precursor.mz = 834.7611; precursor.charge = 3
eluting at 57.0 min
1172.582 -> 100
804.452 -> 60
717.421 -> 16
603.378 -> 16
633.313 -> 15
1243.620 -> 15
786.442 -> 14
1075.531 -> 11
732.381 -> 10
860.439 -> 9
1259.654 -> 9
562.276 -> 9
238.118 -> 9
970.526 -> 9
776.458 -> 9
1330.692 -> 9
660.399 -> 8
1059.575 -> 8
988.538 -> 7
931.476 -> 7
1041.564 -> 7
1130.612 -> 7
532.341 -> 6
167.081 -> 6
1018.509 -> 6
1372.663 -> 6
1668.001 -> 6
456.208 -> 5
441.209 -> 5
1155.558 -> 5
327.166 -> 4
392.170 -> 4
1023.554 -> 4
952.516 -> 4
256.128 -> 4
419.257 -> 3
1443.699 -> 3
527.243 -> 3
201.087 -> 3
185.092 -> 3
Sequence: (+304.21)-NLAGGSPSAAEAPGSAQVAGLC(+57.02)GR
Match confidence: 0.99
Alternative assignments: none
Modifications: a TMTpro tag on the N-terminus and carbamidomethylation on C22 | Calculated mass: 2501.2617 Da | Precursor error: -0.1 ppm | Matched intensity: 97% | Protein match: Amyloid beta precursor like protein 1 (Aplp1, A6J9X4) | Location: 39-62 | Observed mass: 2501.261 Da | Specificity: one end was not made by the enzyme | Order taken from the database: P7-S8, G20-L21, C22-R24
Matched peaks: {"167.081": "internal-SP-H2O", "185.092": "internal-SP", "201.087": "internal-AE", "238.118": "internal-PSA-H2O", "256.128": "internal-PSA", "327.166": "internal-PSAA", "392.170": "y3", "419.257": "b1", "441.209": "internal-PGSAQ", "456.208": "internal-PSAAE", "527.243": "internal-PSAAEA", "532.341": "b2", "562.276": "y5", "603.378": "b3", "633.313": "y6", "660.399": "b4", "717.421": "b5", "732.381": "y7", "776.458": "a6", "786.442": "b6-H2O", "804.452": "b6", "860.439": "y8", "931.476": "y9", "970.526": "b8-H2O", "988.538": "b8", "1018.509": "y10", "1041.564": "b9-H2O", "1059.575": "b9", "1075.531": "y11", "1130.612": "b10", "1155.558": "y12-NH3", "1172.582": "y12", "1243.620": "y13", "1259.654": "b11", "1330.692": "b12", "1372.663": "y14", "1443.699": "y15"}

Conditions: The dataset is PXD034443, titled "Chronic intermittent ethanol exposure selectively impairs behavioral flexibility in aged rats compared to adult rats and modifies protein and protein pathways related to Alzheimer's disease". Taxon: Rattus norvegicus. Recorded for this sample: material: hippocampus; time: aged (70 weeks old at start); tmt mix: ethanol gavage and water gavage rats; fraction: 23. The proteins were cleaved with trypsin. Instrument for these spectra: Q Exactive HF.